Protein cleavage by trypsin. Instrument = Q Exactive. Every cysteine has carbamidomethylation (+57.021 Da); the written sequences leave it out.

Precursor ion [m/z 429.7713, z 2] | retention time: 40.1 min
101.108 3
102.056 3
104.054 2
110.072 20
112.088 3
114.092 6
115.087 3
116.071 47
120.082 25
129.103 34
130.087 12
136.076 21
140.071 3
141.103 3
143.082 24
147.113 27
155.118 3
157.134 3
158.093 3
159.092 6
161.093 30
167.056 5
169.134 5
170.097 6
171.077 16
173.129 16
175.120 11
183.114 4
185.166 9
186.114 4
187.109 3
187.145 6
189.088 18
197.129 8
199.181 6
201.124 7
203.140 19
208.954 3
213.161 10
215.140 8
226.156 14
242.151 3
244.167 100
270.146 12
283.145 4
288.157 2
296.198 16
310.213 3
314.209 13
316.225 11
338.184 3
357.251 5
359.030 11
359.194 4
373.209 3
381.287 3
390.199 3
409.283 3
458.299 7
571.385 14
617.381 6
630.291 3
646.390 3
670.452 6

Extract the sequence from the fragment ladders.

Since the precursor at m/z 429.7713 has charge 2+, its neutral mass is 857.528 Da.

y series from the C-terminal end, starting value H2O + H+ (19.018):
y1 147.113: +128.095 = K
y2 244.167: +97.054 = P
y3 357.251: +113.084 = L/I
y4 458.299: +101.048 = T
y5 571.385: +113.086 = L/I
y6 670.452: +99.067 = V
What remains between the final y ion and the whole peptide (MH+)? 188.08 = possibly S + T

b series, read from the N-terminus, starting from a proton (1.007):
b2 189.088: +188.081 = possibly G + M, or S + T
b3 288.157: +99.069 = V

From these steps alone: <188.081>VLTLPK. Leu and Ile weigh the same, so both are written L.

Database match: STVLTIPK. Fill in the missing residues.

- ST: calculated 188.080, observed 188.081
Its calculated mass is 857.522 Da, and the precursor gives 857.528.

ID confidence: very strong, 99%
Ions assigned: 101.108 [K immonium], 129.103 [y1-H2O], 130.087 [y1-NH3], 147.113 [y1], 161.093 [a2], 171.077 [b2-H2O], 189.088 [b2], 226.156 [y2-H2O], 244.167 [y2], 270.146 [b3-H2O], 288.157 [b3], 296.198 [int(TVL-H2O)], 314.209 [int(TVL)], 357.251 [y3], 458.299 [y4], 571.385 [y5], 670.452 [y6]